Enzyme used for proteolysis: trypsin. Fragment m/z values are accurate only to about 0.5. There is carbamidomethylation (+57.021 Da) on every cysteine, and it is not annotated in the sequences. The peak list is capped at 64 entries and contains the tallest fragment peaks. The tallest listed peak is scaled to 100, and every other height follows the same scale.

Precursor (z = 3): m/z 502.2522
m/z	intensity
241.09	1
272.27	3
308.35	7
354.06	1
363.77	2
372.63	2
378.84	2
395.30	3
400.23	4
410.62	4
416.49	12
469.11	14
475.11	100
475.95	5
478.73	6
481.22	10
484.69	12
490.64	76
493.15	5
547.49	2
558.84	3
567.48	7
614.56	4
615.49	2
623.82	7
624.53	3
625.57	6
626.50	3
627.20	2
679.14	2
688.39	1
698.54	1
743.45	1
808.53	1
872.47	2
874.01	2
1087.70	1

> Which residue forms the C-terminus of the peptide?
Arginine, i.e. R.

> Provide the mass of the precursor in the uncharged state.
That works out to 1503.735 Da: (m/z − 1.00728) × 3.

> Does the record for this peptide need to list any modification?
Yes. Modification(s): oxidation on M6.

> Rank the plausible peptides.
EELNKM[Oxidation]ETNKPR, confident

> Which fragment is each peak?
469.11 (b4-NH3) | 416.49 (y10+++) | 567.48 (y9++) | 623.82 (y10++) | 614.56 (b5) | 400.23 (y3) | 272.27 (y2) | 378.84 (y9+++)